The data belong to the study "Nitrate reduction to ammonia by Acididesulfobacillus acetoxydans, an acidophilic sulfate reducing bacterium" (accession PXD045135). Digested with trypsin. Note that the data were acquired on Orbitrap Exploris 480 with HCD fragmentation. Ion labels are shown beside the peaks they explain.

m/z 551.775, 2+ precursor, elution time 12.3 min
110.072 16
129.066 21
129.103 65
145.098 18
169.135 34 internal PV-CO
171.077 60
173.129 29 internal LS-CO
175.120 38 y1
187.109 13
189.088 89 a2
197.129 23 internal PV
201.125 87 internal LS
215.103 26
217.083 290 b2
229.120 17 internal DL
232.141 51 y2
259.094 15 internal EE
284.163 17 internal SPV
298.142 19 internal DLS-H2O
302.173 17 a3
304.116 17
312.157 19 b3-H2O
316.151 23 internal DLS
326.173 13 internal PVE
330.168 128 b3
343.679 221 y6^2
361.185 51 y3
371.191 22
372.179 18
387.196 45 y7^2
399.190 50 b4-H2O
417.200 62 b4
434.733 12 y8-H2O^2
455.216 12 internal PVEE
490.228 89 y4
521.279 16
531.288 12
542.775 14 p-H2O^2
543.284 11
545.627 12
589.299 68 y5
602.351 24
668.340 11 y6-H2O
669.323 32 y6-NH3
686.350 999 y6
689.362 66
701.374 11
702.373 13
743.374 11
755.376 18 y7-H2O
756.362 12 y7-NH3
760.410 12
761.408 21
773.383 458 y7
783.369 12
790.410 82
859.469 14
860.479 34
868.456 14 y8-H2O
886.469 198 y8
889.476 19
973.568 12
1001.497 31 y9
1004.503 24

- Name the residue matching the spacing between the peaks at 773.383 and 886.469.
  The gap equals 113.086 and corresponds to leucine or isoleucine (L/I), which has a residue mass of 113.084.

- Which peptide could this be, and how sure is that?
  TDLSPVEEGR, 0.99
Likely also present: VDVTSAEQVR/2 at m/z 552.29, with 215.103: b2; 531.288: y4; 689.362: y6; 790.410: y7; 889.476: y8; 1004.503: y9